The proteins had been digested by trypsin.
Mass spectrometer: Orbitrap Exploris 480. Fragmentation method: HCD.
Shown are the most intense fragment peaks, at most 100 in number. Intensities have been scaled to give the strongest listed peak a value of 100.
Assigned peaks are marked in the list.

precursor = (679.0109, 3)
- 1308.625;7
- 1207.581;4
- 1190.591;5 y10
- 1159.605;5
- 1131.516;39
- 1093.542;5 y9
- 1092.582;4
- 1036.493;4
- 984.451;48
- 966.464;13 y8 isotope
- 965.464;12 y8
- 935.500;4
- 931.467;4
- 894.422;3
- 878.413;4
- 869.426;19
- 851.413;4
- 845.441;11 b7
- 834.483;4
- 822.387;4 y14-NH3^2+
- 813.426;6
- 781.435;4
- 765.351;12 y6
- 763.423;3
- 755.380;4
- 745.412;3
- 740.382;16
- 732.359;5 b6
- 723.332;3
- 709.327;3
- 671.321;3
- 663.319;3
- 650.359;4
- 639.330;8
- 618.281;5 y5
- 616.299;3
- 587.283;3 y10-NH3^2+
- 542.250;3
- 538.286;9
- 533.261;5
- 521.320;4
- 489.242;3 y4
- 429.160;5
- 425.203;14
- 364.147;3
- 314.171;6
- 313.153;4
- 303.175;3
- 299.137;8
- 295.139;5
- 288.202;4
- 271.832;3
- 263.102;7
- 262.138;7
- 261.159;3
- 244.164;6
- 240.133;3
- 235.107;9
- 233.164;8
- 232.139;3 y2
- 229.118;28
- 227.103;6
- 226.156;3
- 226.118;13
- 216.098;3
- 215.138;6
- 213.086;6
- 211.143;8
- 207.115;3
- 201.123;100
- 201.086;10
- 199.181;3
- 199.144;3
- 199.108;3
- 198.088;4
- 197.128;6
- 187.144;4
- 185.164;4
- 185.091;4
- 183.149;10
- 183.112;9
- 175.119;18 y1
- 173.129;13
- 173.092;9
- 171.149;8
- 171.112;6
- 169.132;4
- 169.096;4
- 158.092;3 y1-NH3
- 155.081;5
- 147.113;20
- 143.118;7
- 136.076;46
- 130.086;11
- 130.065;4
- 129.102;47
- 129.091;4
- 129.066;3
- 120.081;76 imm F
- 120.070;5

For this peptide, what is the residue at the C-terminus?
The residue is arginine (R).

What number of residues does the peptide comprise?
It has 17 residues.

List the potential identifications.
KM[Oxidation]VEVEIPQSLFEEQGR, very high

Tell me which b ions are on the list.
b6 and b7.

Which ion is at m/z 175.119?
Identity of m/z 175.119: y1 - the last residue (R), charge 1+.

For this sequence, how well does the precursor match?
Error +0.8 ppm vs. calculated m/z 679.0103.